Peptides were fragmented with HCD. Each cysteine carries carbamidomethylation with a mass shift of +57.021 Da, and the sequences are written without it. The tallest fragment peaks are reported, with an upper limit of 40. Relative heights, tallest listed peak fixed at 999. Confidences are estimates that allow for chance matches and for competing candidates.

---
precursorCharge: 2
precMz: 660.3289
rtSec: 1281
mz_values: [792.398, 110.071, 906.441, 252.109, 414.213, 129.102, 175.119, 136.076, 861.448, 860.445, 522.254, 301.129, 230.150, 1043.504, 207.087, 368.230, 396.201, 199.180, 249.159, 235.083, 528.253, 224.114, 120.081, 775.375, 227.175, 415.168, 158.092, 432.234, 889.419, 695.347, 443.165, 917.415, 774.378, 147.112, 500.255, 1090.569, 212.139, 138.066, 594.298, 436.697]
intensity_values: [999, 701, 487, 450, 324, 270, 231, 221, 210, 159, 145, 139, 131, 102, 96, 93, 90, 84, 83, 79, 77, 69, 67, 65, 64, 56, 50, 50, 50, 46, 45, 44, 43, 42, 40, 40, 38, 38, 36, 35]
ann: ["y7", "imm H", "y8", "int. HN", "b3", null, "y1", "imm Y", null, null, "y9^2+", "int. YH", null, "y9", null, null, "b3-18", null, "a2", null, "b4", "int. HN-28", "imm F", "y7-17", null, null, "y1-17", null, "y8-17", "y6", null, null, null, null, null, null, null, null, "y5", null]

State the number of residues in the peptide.
Its length is 11 residues.

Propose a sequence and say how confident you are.
IYHNPTANSFR
Estimated confidence: 0.99

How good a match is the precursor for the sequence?
The calculated m/z is 660.3282, so the error is +1.1 ppm.

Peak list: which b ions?
b3 and b4.

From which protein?
Vasodilator-stimulated phosphoprotein (VASP, P50552), residues 38 to 48.

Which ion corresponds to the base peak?
That's y7 at m/z 792.398, in other words the last 7 residues (PTANSFR), charge 1+.